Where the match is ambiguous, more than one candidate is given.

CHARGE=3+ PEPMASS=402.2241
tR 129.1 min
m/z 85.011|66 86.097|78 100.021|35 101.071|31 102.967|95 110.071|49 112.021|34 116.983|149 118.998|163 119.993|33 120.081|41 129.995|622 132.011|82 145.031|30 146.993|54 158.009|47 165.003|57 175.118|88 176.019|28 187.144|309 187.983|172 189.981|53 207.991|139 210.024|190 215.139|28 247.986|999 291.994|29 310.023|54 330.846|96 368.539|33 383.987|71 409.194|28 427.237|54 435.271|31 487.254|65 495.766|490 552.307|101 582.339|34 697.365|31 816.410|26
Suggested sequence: TLHRDFFLR 99%
Elemental formula: C56H85N17O13
Precursor error: -0.7 ppm
Matched intensity: 32%
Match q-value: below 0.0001
Protein's organism: Pseudomonas aeruginosa
Neutral mass: 1203.650 Da
Order not fixed by the main ion series: F7-L8
Labelled peaks:
L/I immonium	86.097
H immonium	110.071
F immonium	120.081
y1	175.118
a2	187.144
b2	215.139
y7^3+	330.846
y8^3+	368.539
HRD internal	409.194
y6^2+	427.237
y3	435.271
y7-17^2+	487.254
y7^2+	495.766
y8^2+	552.307
y4	582.339
y5	697.365

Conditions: Species: Pseudomonas aeruginosa PAO1. Conditions of this sample: strain: PAO1; material: cell lysate; medium: iron-starvation medium. The digestion used trypsin. Instrument for these spectra: Q Exactive.